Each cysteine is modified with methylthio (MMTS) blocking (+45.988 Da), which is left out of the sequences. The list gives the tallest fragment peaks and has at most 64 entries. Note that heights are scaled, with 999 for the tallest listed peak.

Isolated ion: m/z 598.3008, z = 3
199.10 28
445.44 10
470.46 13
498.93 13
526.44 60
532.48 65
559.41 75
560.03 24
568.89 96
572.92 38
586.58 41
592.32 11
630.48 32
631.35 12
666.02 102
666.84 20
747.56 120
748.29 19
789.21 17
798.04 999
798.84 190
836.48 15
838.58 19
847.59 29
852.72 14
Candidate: VVTYADNGHGFEAVVSK (90%)
Modified residues: none | Molecular formula: C80H121N21O26 | Calculated mass: 1791.8792 Da | Intensity explained: 67% | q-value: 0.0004 | Species: Bemisia tabaci | Measured neutral mass: 1791.881 Da
Fragment assignments: 199.10 = b2, 532.48 = y15 3+, 630.48 = y12 2+, 666.02 = y13 2+, 747.56 = y14 2+, 798.04 = y15 2+, 836.48 = y8, 847.59 = y16 2+

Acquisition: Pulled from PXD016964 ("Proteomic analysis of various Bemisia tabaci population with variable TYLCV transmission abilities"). Material from Bemisia tabaci was analysed. Whole-body proteomes of nine laboratory-reared whitefly populations from two cryptic species (MEAM1 and MED) differing in their ability to transmit Tomato yellow leaf curl virus were compared. The aim was to find insect and bacterial symbiont proteins associated with efficient virus transmission, with three biological and three technical replicates per population. Conditions of this sample: material: whole adult insects; medium: cotton seedlings. Enzyme: trypsin. Instrument of acquisition: LTQ Orbitrap Velos. Fragment masses are of low resolution, good to about 0.5 m/z.